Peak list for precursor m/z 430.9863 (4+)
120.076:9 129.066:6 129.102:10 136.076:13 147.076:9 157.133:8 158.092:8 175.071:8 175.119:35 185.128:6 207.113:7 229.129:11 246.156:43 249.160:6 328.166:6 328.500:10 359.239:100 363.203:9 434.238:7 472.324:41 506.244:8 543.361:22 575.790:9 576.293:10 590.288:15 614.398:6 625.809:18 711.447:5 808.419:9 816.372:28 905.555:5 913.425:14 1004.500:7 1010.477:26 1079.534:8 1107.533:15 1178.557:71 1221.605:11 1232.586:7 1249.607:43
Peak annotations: y1 175.119; y2 246.156; y3 359.239; y4 472.324; y5 543.361; y6 614.398; y7 711.447; y9 905.555; b2 175.071; b7 816.372; b8 913.425; b9 1010.477; b10 1107.533; b12 1249.607; y1-NH3 158.092; y2-NH3 229.129; b12-NH3 1232.586; a2 147.076; a10 1079.534; a12 1221.605; int. AL-CO 157.133; int. AL 185.128; int. PPPA 363.203; int. PPPAA 434.238
Ranked matches:
1. SSSFNHRPPPAALLAR | 99%
Formula: C76H121N25O21
Error: -0.5 ppm
Bond coverage: 10 of 15
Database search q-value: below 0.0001
From protein: LNS2/PITP domain-containing protein (SMACR_02868, A0A8S8ZTV4)
Protein positions: 135-150
Species: Sordaria macrospora
Residues whose order the peaks leave open: S3-R7

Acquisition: Derived from Sordaria macrospora. Sample details: strain: R19027 (wild type); genotype: wild type; genome: PRJNA391581; material: mycelium; time: 7 days; medium: BMM liquid medium; method: trypsin digestion, pH 8. The peptides result from digestion with trypsin.